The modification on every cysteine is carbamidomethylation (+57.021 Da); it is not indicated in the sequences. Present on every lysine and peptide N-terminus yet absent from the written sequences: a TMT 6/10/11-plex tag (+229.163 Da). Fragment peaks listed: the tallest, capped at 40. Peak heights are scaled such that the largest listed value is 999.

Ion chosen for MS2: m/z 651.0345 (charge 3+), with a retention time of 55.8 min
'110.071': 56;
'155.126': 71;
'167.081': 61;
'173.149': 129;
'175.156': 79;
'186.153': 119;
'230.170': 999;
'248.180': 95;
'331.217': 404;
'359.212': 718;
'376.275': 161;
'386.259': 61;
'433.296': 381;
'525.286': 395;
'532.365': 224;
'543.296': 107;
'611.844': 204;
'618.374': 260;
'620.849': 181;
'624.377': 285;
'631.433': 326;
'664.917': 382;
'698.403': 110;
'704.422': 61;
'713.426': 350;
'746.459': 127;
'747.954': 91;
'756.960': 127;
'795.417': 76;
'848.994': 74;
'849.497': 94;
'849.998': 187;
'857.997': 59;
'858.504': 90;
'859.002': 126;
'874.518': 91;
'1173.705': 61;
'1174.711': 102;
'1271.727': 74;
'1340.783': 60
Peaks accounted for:
| m/z | ion |
|---|---|
| 376.275 | y1 +K |
| 433.296 | y2 +G |
| 532.365 | y3 +V |
| 631.433 | y4 +V |
| 746.459 | y5 +D |
| 874.518 | y6 +Q |
| 664.917 | y8^2+ +PK |
| 359.212 | b1 +E |
| 747.954 | y10-H3PO4^2+ |
| 525.286 | b3-H3PO4 |
| 611.844 | b7-H3PO4^2+ |
| 331.217 | a1 |
| 618.374 | precursor-H3PO4^3+ |
| 698.403 | internal-PKQD |
| 230.170 | whole tag |
What it could be:
1. EPS(ph)PKQDVVGK: 0.99
Mods: phosphorylation on S3 | Chemical formula: C75[13C]12H147N17[15N]3O27P | Monoisotopic mass: 1950.0796 Da | Precursor error: +1.1 ppm | Backbone bonds with an ion: 8 of 10 | Source protein: MYND-type zinc finger-containing chromatin reader ZMYND8 (ZMYND8, Q9ULU4) | Protein positions: 735-745 | Protein's organism: Homo sapiens | Observed mass: 1950.082 Da | Order not shown by the fragments: P2-S3, P4-K5

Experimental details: The sample is from Homo sapiens. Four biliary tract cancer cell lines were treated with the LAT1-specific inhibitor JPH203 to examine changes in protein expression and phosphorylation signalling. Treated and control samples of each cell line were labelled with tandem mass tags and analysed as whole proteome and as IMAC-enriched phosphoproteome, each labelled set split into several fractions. Sample details: strain: HuCCT1; material: biliary tract cancer cells; extract: IMAC phosphopeptide enrichment. The protease here was trypsin. Acquired on Q Exactive.